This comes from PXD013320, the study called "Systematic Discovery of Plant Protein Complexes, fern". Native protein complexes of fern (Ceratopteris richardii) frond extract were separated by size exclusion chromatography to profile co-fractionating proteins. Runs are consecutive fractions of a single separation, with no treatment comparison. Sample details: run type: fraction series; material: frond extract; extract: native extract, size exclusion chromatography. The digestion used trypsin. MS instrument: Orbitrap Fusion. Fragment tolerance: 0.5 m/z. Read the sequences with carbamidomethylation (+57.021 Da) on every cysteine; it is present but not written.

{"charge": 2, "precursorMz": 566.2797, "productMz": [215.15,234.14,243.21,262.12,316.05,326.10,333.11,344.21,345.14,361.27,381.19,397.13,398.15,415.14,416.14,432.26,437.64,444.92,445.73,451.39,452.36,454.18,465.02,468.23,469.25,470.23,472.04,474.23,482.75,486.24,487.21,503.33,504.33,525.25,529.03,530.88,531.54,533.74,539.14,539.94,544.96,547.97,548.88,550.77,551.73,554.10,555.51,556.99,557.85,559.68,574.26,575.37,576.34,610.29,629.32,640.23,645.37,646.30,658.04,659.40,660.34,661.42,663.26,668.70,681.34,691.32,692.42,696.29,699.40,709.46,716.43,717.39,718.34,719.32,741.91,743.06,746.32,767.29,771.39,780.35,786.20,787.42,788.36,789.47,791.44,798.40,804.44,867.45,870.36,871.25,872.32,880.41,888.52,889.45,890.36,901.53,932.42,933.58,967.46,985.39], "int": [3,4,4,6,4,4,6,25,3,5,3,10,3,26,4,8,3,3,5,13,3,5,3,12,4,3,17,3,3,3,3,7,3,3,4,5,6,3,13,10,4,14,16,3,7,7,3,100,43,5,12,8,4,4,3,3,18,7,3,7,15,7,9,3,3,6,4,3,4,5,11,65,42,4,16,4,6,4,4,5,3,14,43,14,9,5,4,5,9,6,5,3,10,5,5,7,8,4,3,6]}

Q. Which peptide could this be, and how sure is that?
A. DDLAGGELVDK
Match confidence: 99%

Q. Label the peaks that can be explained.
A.
precursor-H2O++ 556.99
y7 717.39
y8 788.36
b4 415.14
b3 or y3-NH3 344.21
b5 472.04
y6 660.34
y8 M+1 789.47
y9++ 451.39
b4-H2O 397.13
b9 870.36
y9 901.53
y6 M+1 661.42
b10 985.39
y2 262.12
b9 M+1 871.25
b5-H2O 454.18
y3 361.27
a3 316.05
b4 M+1 416.14
b3-H2O 326.10
b10-H2O 967.46
b4-H2O M+1 398.15
b7-H2O 640.23
y4 474.23

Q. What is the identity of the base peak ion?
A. m/z 556.99 corresponds to precursor-H2O++, i.e. the whole peptide after loss of water.

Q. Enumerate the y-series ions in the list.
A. y2, y3, y4, y6, y7, y8 and y9.

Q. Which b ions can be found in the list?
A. b4, b5, b9 and b10.